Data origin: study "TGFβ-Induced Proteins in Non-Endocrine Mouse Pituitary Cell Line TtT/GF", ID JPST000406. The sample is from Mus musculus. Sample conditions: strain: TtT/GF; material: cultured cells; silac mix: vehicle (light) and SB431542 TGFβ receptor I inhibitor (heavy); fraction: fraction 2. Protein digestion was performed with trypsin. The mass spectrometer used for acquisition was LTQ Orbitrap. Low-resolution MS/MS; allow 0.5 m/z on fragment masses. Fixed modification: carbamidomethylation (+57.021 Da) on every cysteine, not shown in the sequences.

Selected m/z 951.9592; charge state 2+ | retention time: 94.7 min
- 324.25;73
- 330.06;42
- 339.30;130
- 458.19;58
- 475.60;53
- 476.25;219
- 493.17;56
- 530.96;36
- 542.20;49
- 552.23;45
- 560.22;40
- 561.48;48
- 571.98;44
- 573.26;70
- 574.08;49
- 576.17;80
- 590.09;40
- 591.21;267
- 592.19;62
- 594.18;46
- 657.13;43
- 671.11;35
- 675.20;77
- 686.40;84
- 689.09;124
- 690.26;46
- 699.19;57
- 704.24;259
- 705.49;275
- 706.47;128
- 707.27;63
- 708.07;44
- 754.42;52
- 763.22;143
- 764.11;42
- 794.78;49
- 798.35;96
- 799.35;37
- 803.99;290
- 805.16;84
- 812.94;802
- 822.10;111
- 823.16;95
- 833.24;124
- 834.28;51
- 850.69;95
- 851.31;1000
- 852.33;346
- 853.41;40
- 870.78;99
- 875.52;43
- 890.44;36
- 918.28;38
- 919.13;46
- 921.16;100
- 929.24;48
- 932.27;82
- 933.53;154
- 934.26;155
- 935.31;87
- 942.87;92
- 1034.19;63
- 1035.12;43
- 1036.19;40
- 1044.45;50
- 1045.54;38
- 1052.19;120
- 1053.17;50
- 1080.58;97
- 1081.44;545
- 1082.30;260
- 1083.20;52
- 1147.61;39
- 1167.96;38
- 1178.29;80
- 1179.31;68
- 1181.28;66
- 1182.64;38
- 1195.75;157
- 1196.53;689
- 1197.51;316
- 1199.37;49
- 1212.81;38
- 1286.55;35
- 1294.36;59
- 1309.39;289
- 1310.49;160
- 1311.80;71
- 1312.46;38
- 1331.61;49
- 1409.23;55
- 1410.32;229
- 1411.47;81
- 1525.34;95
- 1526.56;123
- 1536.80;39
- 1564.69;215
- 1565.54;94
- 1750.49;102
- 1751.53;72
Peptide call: YDVDTLDMVFLDHWK(+6)
Confidence in the match: 0.99
Modifications: a heavy SILAC label on K15 | Intensity explained: 62% | Backbone bonds with an ion: 13 of 14 | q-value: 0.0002 | Source protein: Catechol O-methyltransferase (Comt, O88587) | Stretches of unproven order: M8-V9
Peaks accounted for: 851.31 = y6; 812.94 = y13^2; 1196.53 = y9; 1081.44 = y8; 852.33 = y6 iso1; 1197.51 = y9 iso1; 1309.39 = y10; 591.21 = y4; 1082.30 = y8 iso1; 704.24 = y5; 476.25 = y3; 1564.69 = b13; 1310.49 = y10 iso1; 763.22 = y12^2; 339.30 = y2; 689.09 = b6-18; 833.24 = y6-18; 1052.19 = b9; 822.10 = b7; 1750.49 = b14; 870.78 = y14^2; 1565.54 = b13 iso1; 942.87 = precursor-18^2; 686.40 = y5-18; 576.17 = b5-18; 1751.53 = b14 iso1; 573.26 = y4-18; 1181.28 = b10-18; 592.19 = y4 iso1; 1294.36 = b11-18; 458.19 = y3-18; 493.17 = b4; 1053.17 = b9 iso1; 1199.37 = b10; 690.26 = b6-18 iso1; 594.18 = b5; 1312.46 = b11